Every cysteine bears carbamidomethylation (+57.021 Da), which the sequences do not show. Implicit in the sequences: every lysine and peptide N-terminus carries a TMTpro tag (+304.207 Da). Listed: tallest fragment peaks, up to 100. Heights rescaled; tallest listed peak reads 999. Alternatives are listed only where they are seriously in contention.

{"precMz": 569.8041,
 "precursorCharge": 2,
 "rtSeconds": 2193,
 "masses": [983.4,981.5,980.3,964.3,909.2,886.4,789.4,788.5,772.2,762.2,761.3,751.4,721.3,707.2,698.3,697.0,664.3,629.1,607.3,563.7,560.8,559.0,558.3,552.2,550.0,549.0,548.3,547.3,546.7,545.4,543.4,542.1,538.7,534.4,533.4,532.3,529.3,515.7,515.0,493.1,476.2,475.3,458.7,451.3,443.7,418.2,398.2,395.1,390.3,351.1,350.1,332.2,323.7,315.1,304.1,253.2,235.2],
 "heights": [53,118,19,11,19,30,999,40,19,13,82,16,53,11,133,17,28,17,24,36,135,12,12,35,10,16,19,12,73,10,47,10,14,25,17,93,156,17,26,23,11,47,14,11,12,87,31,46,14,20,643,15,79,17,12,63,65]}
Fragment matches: y(2) 253.2, y(3) 350.1, y(5) 607.3, y(6) 664.3, y(7) 721.3, b(1) 418.2, b(2) 475.3, b(3) 532.3, b(5) 789.4, b(6) 886.4, b(7) 983.4, a(5) 761.3, prec-H2O^2+ 560.8, y(3) 13C 351.1, b(2) 13C 476.2, b(3) 13C 533.4
Ranked matches: {"LGGPCPPH": "99%"}
Modifications: only the fixed ones
Chemical formula: C44[13C]7H80N12[15N]2O13S
Calculated monoisotopic mass: 1137.5926 Da
Precursor error: +1.0 ppm
Intensity explained: 65%
Cleavages seen: 6 of 7
Source protein: Titin (TTN, Q8WZ42)
Protein positions: 3615-3622
Taxon: Homo sapiens
Termini: one end was not made by the enzyme

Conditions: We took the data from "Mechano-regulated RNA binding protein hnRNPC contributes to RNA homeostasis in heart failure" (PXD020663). Species sampled: Homo sapiens. The study asks how extracellular matrix remodelling in heart failure changes the RNA-binding protein hnRNPC, its localisation to the sarcomeric Z-disk, and alternative splicing. The proteomics part uses hnRNPC immunoprecipitation and TMT-labelled quantitative proteomics. Proteolysis was carried out with trypsin. Acquired on Orbitrap Fusion Lumos with CID. Fragment m/z values are accurate only to about 0.5.